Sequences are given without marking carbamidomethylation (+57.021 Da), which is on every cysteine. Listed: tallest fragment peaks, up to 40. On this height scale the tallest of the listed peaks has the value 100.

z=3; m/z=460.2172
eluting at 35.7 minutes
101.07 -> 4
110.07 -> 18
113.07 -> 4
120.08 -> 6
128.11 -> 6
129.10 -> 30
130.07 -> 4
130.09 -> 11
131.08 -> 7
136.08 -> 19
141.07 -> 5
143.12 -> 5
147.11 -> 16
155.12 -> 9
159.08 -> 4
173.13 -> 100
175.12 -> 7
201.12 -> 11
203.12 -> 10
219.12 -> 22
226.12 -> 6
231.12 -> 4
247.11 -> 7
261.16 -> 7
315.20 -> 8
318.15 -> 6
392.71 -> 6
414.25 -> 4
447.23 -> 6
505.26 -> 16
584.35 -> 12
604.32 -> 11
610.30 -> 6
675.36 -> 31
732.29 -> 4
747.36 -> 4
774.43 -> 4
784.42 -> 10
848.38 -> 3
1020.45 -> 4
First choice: SLGTDGTHYWNK - 99%
PTMs: none; Molecular formula: C61H87N17O20; Precursor error: -1.1 ppm; Intensity explained: 54%; Cleavages seen: 7 of 11; Protein: Dihydropyrimidinase (DPYS, Q14117); Protein positions: 276-287; Measured neutral mass: 1377.630 Da; Order taken from the database: S1-L2, G3-T4, D5-T7
Ion assignments: Imm-H at 110.07 | y1-H2O at 129.10 | y1-NH3 at 130.09 | y2++ at 131.08 | Imm-Y at 136.08 | int GT-H2O at 141.07 | y1 at 147.11 | int GT at 159.08 | a2 at 173.13 | b2 at 201.12 | y2 at 261.16 | y3 at 447.23 | y4 at 610.30 | y5 at 747.36 | y8 at 1020.45

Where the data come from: This one is from Homo sapiens. Conditions of this sample: material: liver tissue; method: LC-MS/MS, Q Exactive HF. Fragment ions were generated by HCD.